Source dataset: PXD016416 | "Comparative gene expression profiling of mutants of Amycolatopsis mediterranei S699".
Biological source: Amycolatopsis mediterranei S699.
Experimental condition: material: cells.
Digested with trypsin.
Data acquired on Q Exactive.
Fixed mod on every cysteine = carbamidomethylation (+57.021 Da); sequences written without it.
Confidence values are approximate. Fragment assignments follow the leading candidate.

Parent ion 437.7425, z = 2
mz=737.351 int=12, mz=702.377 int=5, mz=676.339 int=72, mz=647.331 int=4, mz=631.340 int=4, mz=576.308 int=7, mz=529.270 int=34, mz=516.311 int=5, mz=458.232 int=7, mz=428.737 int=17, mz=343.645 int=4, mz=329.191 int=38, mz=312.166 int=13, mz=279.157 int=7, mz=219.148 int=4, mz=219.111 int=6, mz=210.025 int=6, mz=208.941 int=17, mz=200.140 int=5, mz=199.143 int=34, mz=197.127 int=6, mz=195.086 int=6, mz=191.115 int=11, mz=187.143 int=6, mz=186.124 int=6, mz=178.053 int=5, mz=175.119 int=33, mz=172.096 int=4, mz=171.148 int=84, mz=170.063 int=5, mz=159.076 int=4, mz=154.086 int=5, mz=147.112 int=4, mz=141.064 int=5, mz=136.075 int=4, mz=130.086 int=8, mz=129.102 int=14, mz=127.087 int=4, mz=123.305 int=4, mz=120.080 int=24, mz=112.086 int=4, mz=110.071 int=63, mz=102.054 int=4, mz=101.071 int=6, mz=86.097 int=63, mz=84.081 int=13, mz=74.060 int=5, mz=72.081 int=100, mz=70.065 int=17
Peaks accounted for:
70.065 → Imm-P
72.081 → Imm-V
102.054 → Imm-E
112.086 → Imm-R-NH3
120.080 → Imm-F
171.148 → a2
175.119 → y1
191.115 → int(FA-CO)
199.143 → b2
219.111 → int(FA)
312.166 → y3-NH3
329.191 → y3
428.737 → p-H2O++
458.232 → y4
529.270 → y5
676.339 → y6
Putative peptide: VVFAEPGR - secure
Calculated monoisotopic mass: 873.4709 Da
Precursor error: -0.5 ppm
Bonds covered: 5 of 7
Source protein: Non-ribosomal peptide synthetase (RAM_32020, A0A9R0P1Z2)
Protein positions: 712-719
Stretches of unproven order: P6-G7